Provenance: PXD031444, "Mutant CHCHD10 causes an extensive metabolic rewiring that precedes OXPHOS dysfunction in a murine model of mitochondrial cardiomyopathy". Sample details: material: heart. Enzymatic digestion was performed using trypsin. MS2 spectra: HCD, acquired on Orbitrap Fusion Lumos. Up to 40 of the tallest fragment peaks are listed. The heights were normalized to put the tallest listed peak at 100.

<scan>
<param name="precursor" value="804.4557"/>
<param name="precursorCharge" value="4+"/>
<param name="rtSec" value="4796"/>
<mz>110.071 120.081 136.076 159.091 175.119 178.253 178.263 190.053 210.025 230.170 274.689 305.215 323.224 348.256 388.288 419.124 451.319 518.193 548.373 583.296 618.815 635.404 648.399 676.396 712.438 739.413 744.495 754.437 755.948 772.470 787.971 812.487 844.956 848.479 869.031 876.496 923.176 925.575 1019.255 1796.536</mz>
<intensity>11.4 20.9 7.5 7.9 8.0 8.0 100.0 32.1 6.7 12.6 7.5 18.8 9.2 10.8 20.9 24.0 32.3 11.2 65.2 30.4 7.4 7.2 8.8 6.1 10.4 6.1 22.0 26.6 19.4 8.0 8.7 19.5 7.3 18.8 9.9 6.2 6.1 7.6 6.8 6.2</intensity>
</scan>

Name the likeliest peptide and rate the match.
(+42.01)-M(+15.99)NDVSQK(+304.21)AEILLSSC(+57.02)K(+304.21)PVPK(+304.21)
Conf.: 0.99

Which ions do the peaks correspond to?
451.319 y1 +K(+304.21), 548.373 y2 +P, 274.689 y2++, 744.495 y4 +PV, 712.438 y7++ +SC(+57.02)K(+304.21), 755.948 y8++ +S, 812.487 y9++ +L, 869.031 y10++ +L, 925.575 y11++ +I, 190.053 b1 +(+42.01)-M(+15.99), 419.124 b3 +ND, 518.193 b4 +V, 583.296 b7++ +SQK(+304.21), 618.815 b8++ +A, 648.399 int(SQK(+304.21)), 305.215 tag ion